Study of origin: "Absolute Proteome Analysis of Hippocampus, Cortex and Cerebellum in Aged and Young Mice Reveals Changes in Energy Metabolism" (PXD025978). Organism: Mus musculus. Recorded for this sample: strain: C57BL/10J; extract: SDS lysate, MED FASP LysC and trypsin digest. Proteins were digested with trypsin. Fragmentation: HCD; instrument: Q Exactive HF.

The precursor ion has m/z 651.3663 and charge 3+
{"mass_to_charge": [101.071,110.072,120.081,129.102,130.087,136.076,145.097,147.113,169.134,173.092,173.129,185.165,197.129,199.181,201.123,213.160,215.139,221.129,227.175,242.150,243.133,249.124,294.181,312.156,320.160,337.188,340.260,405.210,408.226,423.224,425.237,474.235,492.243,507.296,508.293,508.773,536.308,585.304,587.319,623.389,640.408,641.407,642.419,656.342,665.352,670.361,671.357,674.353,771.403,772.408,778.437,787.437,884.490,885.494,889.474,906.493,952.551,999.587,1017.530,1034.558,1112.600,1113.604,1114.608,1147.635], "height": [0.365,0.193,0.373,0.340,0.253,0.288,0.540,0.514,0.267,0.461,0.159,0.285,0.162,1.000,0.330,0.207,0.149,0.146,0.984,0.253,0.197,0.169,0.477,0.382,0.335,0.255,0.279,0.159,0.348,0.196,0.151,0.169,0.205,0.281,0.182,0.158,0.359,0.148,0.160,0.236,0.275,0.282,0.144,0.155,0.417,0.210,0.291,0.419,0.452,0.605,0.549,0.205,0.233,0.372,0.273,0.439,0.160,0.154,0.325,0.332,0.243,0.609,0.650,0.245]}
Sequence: TATFAISILQQLEIEFK, 98%
Explained intensity: 41%
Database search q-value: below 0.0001
Taxon: Mus musculus
Neutral mass: 1951.077 Da
Stretches of unproven order: T1-A2, T3-A5, I6-I8
Ions assigned:
m/z 101.071: Q immonium
m/z 120.081: F immonium
m/z 129.102: y1-H2O
m/z 130.087: y1-NH3
m/z 145.097: a2
m/z 147.113: y1
m/z 173.092: b2
m/z 294.181: y2
m/z 320.160: internal-ATF
m/z 405.210: y3-H2O
m/z 423.224: y3
m/z 474.235: b5-H2O
m/z 492.243: b5
m/z 508.773: y8-H2O^2
m/z 536.308: y4
m/z 587.319: b6-H2O
m/z 665.352: y5
m/z 674.353: b7-H2O
m/z 778.437: y6
m/z 787.437: b8-H2O
m/z 889.474: y7-NH3
m/z 906.493: y7
m/z 1017.530: y8-NH3
m/z 1034.558: y8
m/z 1147.635: y9